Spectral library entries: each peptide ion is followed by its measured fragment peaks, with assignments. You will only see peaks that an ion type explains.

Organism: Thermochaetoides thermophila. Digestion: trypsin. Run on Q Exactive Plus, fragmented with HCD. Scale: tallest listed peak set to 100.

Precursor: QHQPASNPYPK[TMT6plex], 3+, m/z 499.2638
(763.346, 20) (b7+);(746.324, 10) (b7-NH3+);(745.336, 12) (b7-H2O+)
(733.441, 2) (y4+);(649.303, 2) (b6+);(636.392, 2) (y3+)
(631.292, 2) (b6-H2O+);(562.270, 2) (b5+);(545.241, 2) (b5-NH3+)
(473.327, 100) (y2+);(430.702, 1) (b8++);(394.182, 10) (b3+)
(382.176, 2) (b7++);(377.155, 5) (b3-NH3+);(376.274, 12) (y1+)
(376.172, 2) (b3-H2O+);(373.170, 2) (b7-H2O++);(370.171, 2) (int PASN)
(281.639, 1) (b5++);(266.124, 5) (b2+);(261.123, 2) (int PY)
(249.097, 2) (b2-NH3+);(248.114, 2) (b2-H2O+);(237.167, 6) (y2++)
(233.128, 11) (int PY-CO);(230.169, 13) (tag ion);(169.096, 2) (int PA)
(136.075, 2) (imm Y);(110.071, 2) (imm H)
ID confidence: 99%